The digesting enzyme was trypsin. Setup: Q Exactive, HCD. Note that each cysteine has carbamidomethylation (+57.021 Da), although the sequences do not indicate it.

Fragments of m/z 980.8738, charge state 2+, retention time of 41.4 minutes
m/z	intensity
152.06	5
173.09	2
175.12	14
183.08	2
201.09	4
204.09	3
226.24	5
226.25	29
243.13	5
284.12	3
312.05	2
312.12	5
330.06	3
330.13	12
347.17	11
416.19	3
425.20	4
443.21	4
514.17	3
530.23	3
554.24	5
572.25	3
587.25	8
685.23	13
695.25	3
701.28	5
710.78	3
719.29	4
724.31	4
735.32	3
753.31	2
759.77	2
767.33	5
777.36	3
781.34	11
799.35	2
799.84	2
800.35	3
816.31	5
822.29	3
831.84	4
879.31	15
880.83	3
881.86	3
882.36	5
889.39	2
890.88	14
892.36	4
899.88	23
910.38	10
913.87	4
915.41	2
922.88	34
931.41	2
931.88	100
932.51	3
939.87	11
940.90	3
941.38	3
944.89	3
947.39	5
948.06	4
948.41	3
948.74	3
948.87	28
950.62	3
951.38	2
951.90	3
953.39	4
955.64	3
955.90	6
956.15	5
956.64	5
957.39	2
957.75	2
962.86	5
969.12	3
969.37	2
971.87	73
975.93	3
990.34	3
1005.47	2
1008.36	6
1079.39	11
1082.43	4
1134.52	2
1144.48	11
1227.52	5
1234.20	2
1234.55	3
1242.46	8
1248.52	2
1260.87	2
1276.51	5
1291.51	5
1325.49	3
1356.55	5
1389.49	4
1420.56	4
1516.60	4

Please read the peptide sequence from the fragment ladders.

Precursor m/z = 980.8738, charge = 2+, neutral mass = 1959.733 Da.

Start at 19.018 (water plus a proton) and follow the y series from the C-terminus:
y1 175.12: +156.10 = R
y3 347.17: +172.05 = a gap (could be D + G, in either order)
y4 514.17: +167.00 = S(+79.97)
y6 685.23: +171.06 = a gap (could be G + N, in either order)
y7 822.29: +137.06 = H
y8 879.31: +57.02 = G
y9 1008.36: +129.05 = E
y10 1079.39: +71.03 = A
y11 1242.46: +163.07 = Y
y12 1389.49: +147.03 = M(+15.99)
The whole peptide (MH+) lies 571.25 above the last y ion, matching residues left unassigned

Beginning at a proton (1.007), read the b ions from the N-terminus:
b2 201.09: +200.08 = a gap (could be A + E, in either order)
b3 330.13: +129.04 = E
b4 443.21: +113.08 = L/I
b5 572.25: +129.04 = E
b6 719.29: +147.04 = M(+15.99)
b7 882.36: +163.07 = Y
b8 953.39: +71.03 = A
b9 1082.43: +129.04 = E
b11 1276.51: +194.08 = a gap (could be G + H, in either order)

Reading, N- to C-terminus: [gap 200.08]ELEM(+15.99)YAEGH[gap 171.06]S(+79.97)[gap 172.05]R (unresolved stretches are given as masses). L = Leu or Ile.

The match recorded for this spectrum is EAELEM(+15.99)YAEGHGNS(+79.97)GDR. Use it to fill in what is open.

Gap 200.08 -> EA (200.080)
Gap 171.06 -> GN (171.064)
Gap 172.05 -> GD (172.048)
Total: 1959.731 Da calculated, 1959.733 Da from the precursor.

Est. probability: 99%
Fragment assignments: 173.09 a2 | 175.12 y1 | 183.08 b2-H2O | 201.09 b2 | 243.13 internal EL | 312.12 b3-H2O | 330.13 b3 | 347.17 y3 | 416.19 y4-H3PO4 | 425.20 b4-H2O | 443.21 b4 | 514.17 y4 | 530.23 y5-H3PO4 | 554.24 b5-H2O | 572.25 b5 | 587.25 y6-H3PO4 | 685.23 y6 | 695.25 y12^2+ | 701.28 b6-H2O | 710.78 y13-H3PO4^2+ | 719.29 b6 | 724.31 y7-H3PO4 | 759.77 y13^2+ | 767.33 y14-H3PO4^2+ | 781.34 y8-H3PO4 | 816.31 y14^2+ | 822.29 y7 | 831.84 y15-H3PO4^2+ | 879.31 y8 | 880.83 y15^2+ | 882.36 b7 | 889.39 b8-CH4SO | 910.38 y9-H3PO4 | 931.88 precursor-H3PO4^2+ | 948.87 precursor-CH4SO^2+ | 953.39 b8 | 971.87 precursor-H2O^2+ | 990.34 y9-H2O | 1008.36 y9 | 1079.39 y10 | 1082.43 b9 | 1144.48 y11-H3PO4 | 1242.46 y11 | 1248.52 a11 | 1276.51 b11 | 1291.51 y12-H3PO4 | 1325.49 y12-CH4SO | 1389.49 y12 | 1420.56 y13-H3PO4 | 1516.60 b14-H3PO4